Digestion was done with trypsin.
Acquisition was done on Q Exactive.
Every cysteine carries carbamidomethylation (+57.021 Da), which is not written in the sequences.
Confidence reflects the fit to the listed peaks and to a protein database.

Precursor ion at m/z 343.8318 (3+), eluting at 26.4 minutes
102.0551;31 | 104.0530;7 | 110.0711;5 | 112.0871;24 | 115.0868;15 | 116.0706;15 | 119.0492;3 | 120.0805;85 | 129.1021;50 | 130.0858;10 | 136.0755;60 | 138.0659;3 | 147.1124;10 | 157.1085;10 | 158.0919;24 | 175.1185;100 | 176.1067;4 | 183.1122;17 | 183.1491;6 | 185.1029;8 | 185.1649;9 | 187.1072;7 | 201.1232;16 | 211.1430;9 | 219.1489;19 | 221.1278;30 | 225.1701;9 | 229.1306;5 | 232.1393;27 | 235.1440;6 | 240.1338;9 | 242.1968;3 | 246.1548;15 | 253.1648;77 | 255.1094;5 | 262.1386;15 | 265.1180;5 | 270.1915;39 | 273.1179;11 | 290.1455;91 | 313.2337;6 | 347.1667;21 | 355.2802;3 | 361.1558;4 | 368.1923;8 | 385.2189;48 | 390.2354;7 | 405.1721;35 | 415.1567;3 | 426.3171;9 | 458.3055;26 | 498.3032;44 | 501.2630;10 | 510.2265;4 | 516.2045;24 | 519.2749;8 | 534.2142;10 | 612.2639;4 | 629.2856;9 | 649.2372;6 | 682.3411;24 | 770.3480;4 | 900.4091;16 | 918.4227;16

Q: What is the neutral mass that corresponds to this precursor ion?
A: Multiplying (m/z − 1.00728) by 3 gives a neutral mass of 1028.474 Da.

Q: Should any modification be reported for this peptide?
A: Modifications to report: none.

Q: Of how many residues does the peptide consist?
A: It has 8 residues.

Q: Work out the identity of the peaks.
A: 175.1185 [y(1)+]; 232.1393 [y(2)+]; 347.1667 [y(3)+]; 510.2265 [y(4)+]; 770.3480 [y(6)+]; 157.1085 [y(1)-H2O+]; 158.0919 [y(1)-NH3+]; 104.0530 [imm(M)]; 112.0871 [imm(R-NH3)]; 136.0755 [imm(Y)]

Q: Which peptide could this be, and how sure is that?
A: MKPYYDGR, 99%
Looks chimeric with: IRIDEDDR, charge 3, m/z 344.51; its peaks: 270.1915 [b(2)+]; 290.1455 [y(2)+]; 405.1721 [y(3)+]; 498.3032 [b(4)+]; 534.2142 [y(4)+]; 649.2372 [y(5)+]; 918.4227 [y(7)+]